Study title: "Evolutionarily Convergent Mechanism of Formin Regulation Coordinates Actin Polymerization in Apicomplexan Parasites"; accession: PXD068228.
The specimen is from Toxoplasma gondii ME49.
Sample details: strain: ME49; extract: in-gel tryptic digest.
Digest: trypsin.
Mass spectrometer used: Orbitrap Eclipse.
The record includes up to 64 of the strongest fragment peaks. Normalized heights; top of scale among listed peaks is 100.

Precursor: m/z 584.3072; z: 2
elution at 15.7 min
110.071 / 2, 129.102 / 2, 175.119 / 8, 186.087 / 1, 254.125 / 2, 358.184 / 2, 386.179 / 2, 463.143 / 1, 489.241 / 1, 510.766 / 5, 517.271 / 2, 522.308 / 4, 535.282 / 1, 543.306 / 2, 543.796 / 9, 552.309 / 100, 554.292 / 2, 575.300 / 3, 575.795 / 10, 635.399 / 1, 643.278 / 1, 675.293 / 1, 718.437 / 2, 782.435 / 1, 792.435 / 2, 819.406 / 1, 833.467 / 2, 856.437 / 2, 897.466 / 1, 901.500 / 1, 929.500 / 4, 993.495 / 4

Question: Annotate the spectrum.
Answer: immonium H (110.071), y1+ (175.119), b2-NH3+ (254.125), a3+ (358.184), b3+ (386.179), precursor-CH4SO++ (552.309), precursor-H2O++ (575.300), precursor-NH3++ (575.795), y5+ (635.399), y6-CH4SO+ (718.437), y6+ (782.435), b7-CH4SO+ (792.435), y7-CH4SO+ (833.467), b7+ (856.437), y7+ (897.466), b8-CH4SO+ (929.500), b8+ (993.495)

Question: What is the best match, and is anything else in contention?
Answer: NRDM[+15.9949]LPLHR - near certain

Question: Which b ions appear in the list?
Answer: b3, b7 and b8.

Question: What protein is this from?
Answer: Rhoptry neck protein 2 (RON2, B6KV60), residues 480 to 488.